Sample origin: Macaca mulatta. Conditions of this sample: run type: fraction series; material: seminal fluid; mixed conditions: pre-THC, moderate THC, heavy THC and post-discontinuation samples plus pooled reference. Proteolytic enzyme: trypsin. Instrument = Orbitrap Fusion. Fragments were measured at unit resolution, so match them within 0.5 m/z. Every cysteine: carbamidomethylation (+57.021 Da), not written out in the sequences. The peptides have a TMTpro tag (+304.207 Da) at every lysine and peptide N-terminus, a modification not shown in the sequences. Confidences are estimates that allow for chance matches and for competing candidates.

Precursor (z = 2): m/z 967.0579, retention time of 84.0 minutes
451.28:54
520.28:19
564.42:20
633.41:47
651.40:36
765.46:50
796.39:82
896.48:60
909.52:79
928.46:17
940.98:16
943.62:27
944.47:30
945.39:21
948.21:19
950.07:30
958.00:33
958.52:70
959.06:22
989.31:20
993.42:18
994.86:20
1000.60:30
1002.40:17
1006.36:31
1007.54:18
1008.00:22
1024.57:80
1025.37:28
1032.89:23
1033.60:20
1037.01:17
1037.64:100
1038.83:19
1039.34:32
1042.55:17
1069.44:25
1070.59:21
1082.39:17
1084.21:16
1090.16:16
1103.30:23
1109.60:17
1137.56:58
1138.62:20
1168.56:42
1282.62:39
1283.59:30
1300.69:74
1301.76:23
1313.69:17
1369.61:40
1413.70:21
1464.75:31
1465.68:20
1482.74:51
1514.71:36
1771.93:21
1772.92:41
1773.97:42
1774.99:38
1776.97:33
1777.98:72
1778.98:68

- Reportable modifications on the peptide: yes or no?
  No, there is none to report.

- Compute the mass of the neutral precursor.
  Take the m/z, subtract 1.00728, multiply what remains by 2, and you get 1932.101 Da.

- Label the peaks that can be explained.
  * 451.28 = y1
* 564.42 = y2
* 651.40 = y3
* 765.46 = y4
* 896.48 = y5
* 1024.57 = y6
* 1137.56 = y7
* 1300.69 = y8
* 1413.70 = y9
* 1514.71 = y10
* 520.28 = b2
* 633.41 = b3
* 796.39 = b4
* 909.52 = b5
* 1037.64 = b6
* 1168.56 = b7
* 1282.62 = b8
* 1369.61 = b9
* 1482.74 = b10
* 1464.75 = b10-18
* 958.00 = prec-18(2+)
* 1038.83 = b6+i
* 1138.62 = y7+i
* 1283.59 = b8+i
* 1301.76 = y8+i

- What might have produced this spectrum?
  NTLYLQMNSLK 99%

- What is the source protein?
  Immunoglobulin heavy variable 3-15 (A0A5F8APD5), residues 79 to 89; it is shared, with other genes numbering 3.

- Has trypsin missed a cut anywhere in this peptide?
  None were missed.

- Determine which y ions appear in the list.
  y1, y2, y3, y4, y5, y6, y7, y8, y9 and y10.